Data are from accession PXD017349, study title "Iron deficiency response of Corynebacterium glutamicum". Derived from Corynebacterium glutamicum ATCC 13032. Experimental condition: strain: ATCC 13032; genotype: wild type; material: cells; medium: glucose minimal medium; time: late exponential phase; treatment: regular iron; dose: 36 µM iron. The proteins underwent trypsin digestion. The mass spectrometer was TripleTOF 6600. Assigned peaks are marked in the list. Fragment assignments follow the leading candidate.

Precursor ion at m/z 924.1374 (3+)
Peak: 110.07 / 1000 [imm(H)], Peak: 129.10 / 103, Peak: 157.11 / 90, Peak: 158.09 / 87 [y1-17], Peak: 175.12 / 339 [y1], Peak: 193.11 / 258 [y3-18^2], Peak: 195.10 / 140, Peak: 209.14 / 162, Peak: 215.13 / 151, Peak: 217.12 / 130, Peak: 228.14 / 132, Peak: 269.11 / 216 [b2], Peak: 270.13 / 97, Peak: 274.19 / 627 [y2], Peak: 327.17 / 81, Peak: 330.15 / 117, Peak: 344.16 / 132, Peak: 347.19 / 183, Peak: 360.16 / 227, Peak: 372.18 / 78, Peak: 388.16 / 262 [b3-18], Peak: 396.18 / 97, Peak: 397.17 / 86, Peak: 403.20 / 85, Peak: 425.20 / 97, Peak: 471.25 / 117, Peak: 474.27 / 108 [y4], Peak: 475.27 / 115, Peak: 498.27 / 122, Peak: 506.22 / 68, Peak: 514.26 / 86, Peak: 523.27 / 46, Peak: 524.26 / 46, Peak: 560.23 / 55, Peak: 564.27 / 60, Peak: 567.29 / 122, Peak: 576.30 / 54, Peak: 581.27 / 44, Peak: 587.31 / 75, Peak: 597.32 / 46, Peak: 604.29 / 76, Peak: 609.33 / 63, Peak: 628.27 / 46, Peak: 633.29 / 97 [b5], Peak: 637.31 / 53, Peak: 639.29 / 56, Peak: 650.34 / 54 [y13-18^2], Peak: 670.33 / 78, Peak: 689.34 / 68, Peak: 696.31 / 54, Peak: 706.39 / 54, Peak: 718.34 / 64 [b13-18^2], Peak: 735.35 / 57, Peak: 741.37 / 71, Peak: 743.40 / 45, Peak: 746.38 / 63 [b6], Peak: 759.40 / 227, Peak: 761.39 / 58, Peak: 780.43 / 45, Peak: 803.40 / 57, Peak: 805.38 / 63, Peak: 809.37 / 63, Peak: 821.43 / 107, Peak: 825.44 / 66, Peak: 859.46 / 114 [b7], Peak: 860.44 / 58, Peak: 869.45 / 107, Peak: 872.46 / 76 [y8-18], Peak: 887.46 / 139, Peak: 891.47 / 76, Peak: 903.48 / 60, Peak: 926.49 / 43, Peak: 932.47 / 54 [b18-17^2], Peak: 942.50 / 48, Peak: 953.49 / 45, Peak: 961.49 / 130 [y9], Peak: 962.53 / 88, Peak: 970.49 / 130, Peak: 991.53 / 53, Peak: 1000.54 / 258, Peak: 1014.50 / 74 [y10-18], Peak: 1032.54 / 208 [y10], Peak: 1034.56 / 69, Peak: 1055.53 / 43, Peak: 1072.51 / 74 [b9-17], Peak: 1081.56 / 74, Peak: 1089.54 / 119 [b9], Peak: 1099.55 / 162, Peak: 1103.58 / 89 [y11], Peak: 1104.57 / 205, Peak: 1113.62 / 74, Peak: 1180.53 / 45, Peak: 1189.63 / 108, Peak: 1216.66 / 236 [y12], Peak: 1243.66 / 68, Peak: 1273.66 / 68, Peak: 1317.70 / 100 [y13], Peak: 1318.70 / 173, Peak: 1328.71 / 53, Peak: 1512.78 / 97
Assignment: HMHVQIIDDVAGHTLAAASSIEAEVR
Posterior probability: 90%
Formula: C118H192N36O39S; Theoretical neutral mass: 2769.3868 Da; Mass error: +1.3 ppm; Share of listed intensity explained: 39%; Protein match: Large ribosomal subunit protein uL18 (rplR, Q8NSX6); Species: Corynebacterium glutamicum; Neutral mass: 2769.390 Da; Order not fixed by the main ion series: H1-M2, H3-Q5, V10-H13, A18-E22, A23-E24